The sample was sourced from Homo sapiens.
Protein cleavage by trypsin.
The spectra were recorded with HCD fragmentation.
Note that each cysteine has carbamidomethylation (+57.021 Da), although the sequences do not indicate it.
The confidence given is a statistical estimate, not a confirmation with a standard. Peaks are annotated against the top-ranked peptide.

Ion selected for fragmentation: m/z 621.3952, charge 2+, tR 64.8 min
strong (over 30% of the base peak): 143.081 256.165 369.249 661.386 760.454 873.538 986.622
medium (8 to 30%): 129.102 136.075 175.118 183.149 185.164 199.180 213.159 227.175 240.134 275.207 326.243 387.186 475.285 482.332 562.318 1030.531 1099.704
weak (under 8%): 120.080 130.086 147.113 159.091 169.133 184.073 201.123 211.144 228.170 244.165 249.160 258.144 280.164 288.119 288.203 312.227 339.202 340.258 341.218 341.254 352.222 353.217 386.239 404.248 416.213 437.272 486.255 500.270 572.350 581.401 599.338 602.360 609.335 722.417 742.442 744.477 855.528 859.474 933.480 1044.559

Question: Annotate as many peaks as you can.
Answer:
y1 147.113
y2 275.207
y3 404.248
y4 475.285
y5 562.318
y6 661.386
y7 760.454
y8 873.538
y8²⁺ 437.272
y9 986.622
y10 1099.704
b1 143.081
b2 256.165
b3 369.249
b4 482.332
b5 581.401
y1-H2O 129.102
y1-NH3 130.086
y3-H2O 386.239
y7-H2O 742.442
y8-H2O 855.528
a2 228.170
a3 341.254
internal-LV-CO 185.164
internal-LI-CO 199.180
internal-LV 213.159
internal-LI 227.175
internal-EK-H2O 240.134
internal-EK 258.144
internal-SAE 288.119
internal-LVV 312.227
internal-ILV 326.243
internal-LIL 340.258
internal-VSAE 387.186
internal-SAEK 416.213

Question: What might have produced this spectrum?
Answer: (carb)-VLILVVSAEKK, very high

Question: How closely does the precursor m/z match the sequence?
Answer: Computed m/z 621.3950, giving +0.3 ppm error.